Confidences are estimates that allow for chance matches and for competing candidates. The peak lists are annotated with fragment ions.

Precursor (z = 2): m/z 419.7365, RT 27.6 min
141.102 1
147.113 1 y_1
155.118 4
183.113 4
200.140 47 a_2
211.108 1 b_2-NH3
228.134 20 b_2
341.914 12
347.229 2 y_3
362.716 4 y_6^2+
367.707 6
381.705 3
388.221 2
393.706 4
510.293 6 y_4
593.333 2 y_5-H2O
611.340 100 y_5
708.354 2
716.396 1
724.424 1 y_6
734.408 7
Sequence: NITYTVK
Estimated probability: 0.99
Modifications: none; Formula: C38H63N9O12; Monoisotopic mass: 837.4596 Da; Precursor error: -1.4 ppm; Share of listed intensity explained: 80%; Precursor neutral mass: 837.458 Da; Order not shown by the fragments: T5-V6

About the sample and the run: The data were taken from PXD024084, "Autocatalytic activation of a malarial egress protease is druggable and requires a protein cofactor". organism=Plasmodium falciparum 3D7. Schizont lysates were immunoprecipitated with anti-HA magnetic beads, separated by SDS-PAGE, and Coomassie bands were excised and digested in-gel with trypsin. Nano-LC on a C18 EasySpray column, DDA on an Orbitrap Fusion Lumos. Experimental condition: material: schizonts (in human erythrocytes); extract: anti-HA immunoprecipitate, SDS-PAGE gel band; fraction: gel band I. The digestion used trypsin. For these measurements the instrument was Orbitrap Fusion Lumos and fragmentation was done by CID.